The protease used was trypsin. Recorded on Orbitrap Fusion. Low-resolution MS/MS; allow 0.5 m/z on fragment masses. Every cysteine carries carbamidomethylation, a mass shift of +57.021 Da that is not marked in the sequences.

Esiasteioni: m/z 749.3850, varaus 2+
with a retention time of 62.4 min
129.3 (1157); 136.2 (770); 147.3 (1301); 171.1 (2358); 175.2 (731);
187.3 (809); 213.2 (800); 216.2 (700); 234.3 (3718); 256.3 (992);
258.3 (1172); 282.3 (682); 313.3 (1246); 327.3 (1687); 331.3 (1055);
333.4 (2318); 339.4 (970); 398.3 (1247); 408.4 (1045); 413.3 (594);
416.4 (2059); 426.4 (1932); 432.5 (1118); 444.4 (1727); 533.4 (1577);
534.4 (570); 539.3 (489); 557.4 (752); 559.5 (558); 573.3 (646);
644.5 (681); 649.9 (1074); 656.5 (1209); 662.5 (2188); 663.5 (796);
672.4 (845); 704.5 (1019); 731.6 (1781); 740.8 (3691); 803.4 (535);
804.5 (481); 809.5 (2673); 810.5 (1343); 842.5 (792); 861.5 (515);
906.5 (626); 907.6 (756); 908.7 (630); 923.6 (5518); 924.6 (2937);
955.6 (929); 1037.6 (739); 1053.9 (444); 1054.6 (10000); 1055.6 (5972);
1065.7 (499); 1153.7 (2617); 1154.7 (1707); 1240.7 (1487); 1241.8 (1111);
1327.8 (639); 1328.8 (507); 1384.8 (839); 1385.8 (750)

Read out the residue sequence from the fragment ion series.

The precursor at m/z 749.3850, charge 2+, has a neutral mass of 1496.755 Da.

y ladder (C-terminus first), start = water + proton (19.018):
y1 147.3: +128.3 = K/Q
y2 234.3: +87.0 = S
y3 333.4: +99.1 = V
y4 432.5: +99.1 = V
y5 533.4: +100.9 = T
y6 662.5: +129.1 = E
y7 809.5: +147.0 = F
y8 923.6: +114.1 = N
y9 1054.6: +131.0 = M
y10 1153.7: +99.1 = V
y11 1240.7: +87.0 = S
y12 1327.8: +87.1 = S
y13 1384.8: +57.0 = G
Intact peptide (MH+) less the final y ion: 113.0 = L/I

b ions: N-terminus first, starting mass one proton (1.007):
b2 171.1: +170.1 = a gap, perhaps A + V, or G + L/I
b3 258.3: +87.2 = S
b(n) 444.4: +186.1 = a gap, perhaps W, or A + D, or E + G, or S + V

The matched sequence, LGSSVMNFETVVSK, has a theoretical mass of 1496.754 Da. These steps cannot tell L from I or K from Q.

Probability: 0.99
Peak identities:
- 147.3: y1
- 234.3: y2
- 333.4: y3
- 432.5: y4
- 533.4: y5
- 662.5: y6
- 809.5: y7
- 923.6: y8
- 1054.6: y9
- 1153.7: y10
- 1240.7: y11
- 1327.8: y12
- 1384.8: y13
- 171.1: b2
- 258.3: b3
- 444.4: b5
- 129.3: y1-18
- 216.2: y2-18
- 644.5: y6-18
- 906.5: y8-17
- 1037.6: y9-17
- 327.3: b4-18
- 426.4: b5-18
- 557.4: b6-18
- 672.4: b7-17
- 416.4: a5
- 740.8: precursor-18^2
- 534.4: y5+i
- 663.5: y6+i
- 810.5: y7+i
- 924.6: y8+i
- 1055.6: y9+i
- 1154.7: y10+i
- 1241.8: y11+i
- 1328.8: y12+i
- 1385.8: y13+i